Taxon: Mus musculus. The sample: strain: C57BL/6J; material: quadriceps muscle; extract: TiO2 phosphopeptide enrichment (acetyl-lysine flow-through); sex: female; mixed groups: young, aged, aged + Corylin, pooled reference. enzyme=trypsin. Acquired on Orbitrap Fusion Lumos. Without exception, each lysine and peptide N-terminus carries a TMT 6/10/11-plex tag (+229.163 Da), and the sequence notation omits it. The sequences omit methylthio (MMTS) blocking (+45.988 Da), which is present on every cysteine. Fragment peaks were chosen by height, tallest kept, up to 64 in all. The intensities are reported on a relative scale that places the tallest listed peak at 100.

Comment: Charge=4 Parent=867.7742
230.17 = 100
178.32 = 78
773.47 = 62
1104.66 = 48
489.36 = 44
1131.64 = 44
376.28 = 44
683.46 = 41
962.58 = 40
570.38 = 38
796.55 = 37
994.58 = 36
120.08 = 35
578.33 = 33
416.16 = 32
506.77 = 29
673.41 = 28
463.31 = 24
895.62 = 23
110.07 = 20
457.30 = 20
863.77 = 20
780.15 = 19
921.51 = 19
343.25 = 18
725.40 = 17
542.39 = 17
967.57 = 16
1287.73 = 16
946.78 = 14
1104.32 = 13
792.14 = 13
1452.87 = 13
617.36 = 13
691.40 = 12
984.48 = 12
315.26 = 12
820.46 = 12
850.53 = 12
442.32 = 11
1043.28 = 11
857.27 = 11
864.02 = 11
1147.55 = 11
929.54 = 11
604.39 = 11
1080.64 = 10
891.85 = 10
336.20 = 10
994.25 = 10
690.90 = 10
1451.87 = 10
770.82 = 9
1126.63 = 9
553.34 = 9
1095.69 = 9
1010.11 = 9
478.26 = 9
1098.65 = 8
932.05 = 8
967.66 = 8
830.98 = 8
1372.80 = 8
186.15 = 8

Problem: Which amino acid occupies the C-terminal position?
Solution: K (lysine).

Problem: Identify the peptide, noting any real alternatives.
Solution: LNIIIVAEGAIDKNGKPITSEDIK 99%

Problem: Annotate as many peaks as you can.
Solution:
376.28: y1
489.36: y2
604.39: y3
820.46: y5
921.51: y6
1131.64: y8
773.47: y10 2+
343.25: b1
457.30: b2
570.38: b3
683.46: b4
796.55: b5
895.62: b6
1095.69: b8
1451.87: b12
315.26: a1
542.39: a3
230.17: tag ion
1452.87: b12 isotope